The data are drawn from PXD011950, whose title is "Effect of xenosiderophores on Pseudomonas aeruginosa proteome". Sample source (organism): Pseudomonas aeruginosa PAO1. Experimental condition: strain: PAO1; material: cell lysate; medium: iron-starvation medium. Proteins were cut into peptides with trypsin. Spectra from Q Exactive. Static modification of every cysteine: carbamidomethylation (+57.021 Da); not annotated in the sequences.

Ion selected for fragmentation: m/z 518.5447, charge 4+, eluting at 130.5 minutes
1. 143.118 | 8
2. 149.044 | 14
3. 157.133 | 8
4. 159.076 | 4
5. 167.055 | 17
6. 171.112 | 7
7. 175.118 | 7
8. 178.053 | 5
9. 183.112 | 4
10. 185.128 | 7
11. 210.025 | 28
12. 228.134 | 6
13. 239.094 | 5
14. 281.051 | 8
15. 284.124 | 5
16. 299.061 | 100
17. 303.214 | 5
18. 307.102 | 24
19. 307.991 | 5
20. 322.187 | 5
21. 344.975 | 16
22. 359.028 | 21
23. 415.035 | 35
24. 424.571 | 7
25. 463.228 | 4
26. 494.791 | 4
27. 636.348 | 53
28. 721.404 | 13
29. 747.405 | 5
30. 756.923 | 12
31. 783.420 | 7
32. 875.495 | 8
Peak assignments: a_2 at 157.13; y_1 at 175.12; b_2 at 185.13; internal-PAD at 284.12; y_2 at 303.21; y_11(3+) at 424.57; y_8(2+) at 494.79; y_11(2+) at 636.35; y_13(2+) at 721.40; y_6 at 747.41; y_14(2+) at 756.92; y_7 at 875.50
Match: ALLNFAGLPADIKESVEKR
How sure: almost certain
Error: +1.1 ppm
Organism: Pseudomonas aeruginosa
Measured neutral mass: 2070.150 Da